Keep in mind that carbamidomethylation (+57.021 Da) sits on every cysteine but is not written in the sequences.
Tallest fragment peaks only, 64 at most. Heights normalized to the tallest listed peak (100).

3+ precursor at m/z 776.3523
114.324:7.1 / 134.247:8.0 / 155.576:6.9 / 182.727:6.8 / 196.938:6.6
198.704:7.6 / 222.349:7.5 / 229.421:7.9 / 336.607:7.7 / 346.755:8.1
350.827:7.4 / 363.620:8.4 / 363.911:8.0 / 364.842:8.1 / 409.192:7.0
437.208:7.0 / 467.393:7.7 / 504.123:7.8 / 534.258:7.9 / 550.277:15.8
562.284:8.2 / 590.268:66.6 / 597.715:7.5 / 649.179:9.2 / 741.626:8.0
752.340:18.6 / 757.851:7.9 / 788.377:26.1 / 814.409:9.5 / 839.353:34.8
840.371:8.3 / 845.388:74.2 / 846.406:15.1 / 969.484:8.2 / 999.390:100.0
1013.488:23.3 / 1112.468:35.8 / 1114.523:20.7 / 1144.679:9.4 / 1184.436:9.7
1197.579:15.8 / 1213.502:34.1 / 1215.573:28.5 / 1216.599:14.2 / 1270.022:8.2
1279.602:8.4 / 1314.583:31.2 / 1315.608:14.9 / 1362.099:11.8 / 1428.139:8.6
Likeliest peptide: RSCSVPTGPATTICSSDKSCR
Match confidence: 0.99
Theoretical neutral mass: 2326.0464 Da
Error: -4.9 ppm
Bonds covered: 10 of 20
Protein match: Keratin-associated protein 3-2 (KRTAP3-2, Q9BYR7)
Location: 7-27
Taxon: Homo sapiens
Ion assignments: 550.277 (y4), 590.268 (b5), 752.340 (y6), 788.377 (b7), 839.353 (y7), 845.388 (b8), 999.390 (y8), 1013.488 (b10), 1112.468 (y9), 1114.523 (b11), 1197.579 (b12-H2O), 1215.573 (b12), 1314.583 (y11)

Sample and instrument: In terms of species, the sample is from Homo sapiens. Note that fragmentation was by HCD.